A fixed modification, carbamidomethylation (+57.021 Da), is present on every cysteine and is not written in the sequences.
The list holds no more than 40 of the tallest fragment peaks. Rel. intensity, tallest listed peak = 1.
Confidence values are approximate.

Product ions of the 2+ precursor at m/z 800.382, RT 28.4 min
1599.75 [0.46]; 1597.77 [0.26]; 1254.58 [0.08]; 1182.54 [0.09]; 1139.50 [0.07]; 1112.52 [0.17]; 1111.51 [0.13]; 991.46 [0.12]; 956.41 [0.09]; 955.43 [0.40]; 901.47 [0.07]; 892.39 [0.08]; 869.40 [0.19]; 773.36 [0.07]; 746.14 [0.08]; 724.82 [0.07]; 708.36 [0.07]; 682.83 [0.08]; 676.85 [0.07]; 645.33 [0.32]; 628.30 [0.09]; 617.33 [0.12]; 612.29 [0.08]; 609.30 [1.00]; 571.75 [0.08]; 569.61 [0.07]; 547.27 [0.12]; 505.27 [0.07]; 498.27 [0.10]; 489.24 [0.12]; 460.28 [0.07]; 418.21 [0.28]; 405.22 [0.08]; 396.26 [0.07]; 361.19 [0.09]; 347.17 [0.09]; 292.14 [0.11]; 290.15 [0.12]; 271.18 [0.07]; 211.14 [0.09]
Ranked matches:
1) FAQAAGVSCVPGHIGE (90%)
Molecular formula: C69H106N20O22S; Calculated mass: 1598.7511 Da; Intensity explained: 61%; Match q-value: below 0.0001; Source protein: propionyl-CoA carboxylase (CCNA_02261, A0A0H3CA85); Taxon: Caulobacter vibrioides; Order not shown by the fragments: F1-Q3, G6-V7, S8-C9, P11-E16
Marked peaks:
292.14  internal PGH
347.17  b3
405.22  internal PGHI
418.21  b4
489.24  b5
609.30  y6
628.30  b7-NH3
645.33  b7
708.36  y7
892.39  b9
955.43  y9
991.46  b10
1111.51  y11
1112.52  y11 iso1
1182.54  y12
1599.75  parent

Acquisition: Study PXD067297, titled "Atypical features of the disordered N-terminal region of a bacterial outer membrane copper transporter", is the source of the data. Organism of origin: Caulobacter vibrioides NA1000. Sample conditions: strain: NA1000; medium: PYE. Peptides were generated by digestion with trypsin. Note that the instrument was timsTOF Pro.